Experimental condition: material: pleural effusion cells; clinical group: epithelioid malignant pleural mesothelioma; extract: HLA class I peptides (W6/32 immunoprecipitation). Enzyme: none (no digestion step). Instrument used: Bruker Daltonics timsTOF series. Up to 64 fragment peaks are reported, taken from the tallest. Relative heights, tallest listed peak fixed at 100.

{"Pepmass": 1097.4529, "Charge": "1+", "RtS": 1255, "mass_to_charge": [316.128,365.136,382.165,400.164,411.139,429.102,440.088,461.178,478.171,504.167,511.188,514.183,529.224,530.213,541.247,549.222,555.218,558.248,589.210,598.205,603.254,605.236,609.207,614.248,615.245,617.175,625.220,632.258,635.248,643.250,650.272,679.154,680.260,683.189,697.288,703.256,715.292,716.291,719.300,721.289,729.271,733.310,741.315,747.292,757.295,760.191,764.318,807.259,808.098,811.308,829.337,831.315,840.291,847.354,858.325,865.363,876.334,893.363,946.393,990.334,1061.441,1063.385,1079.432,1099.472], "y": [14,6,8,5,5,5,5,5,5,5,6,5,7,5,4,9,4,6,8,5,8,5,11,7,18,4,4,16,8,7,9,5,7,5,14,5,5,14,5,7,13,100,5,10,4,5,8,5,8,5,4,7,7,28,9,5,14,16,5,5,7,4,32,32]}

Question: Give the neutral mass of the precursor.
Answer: Taking the proton mass 1.00728 off the m/z and then multiplying by 1 gives 1096.446 Da.

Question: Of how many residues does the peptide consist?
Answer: It has 9 residues.

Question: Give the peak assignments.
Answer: 733.310 = y_6, 847.354 = y_7 +N, 365.136 = b_3 +SYN, 549.222 = b_5 +PS, 650.272 = b_6 +T, 764.318 = b_7 +N, 893.363 = b_8 +E, 316.128 = y_2-H2O, 715.292 = y_6-H2O, 716.291 = y_6-NH3, 829.337 = y_7-H2O, 632.258 = b_6-H2O, 747.292 = b_7-NH3, 876.334 = b_8-NH3, 865.363 = a_8, 1079.432 = p-H2O, 529.224 = int PSTNE

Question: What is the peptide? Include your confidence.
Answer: SYNPSTNEW - very strong, 99%

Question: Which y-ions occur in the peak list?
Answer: y6 and y7.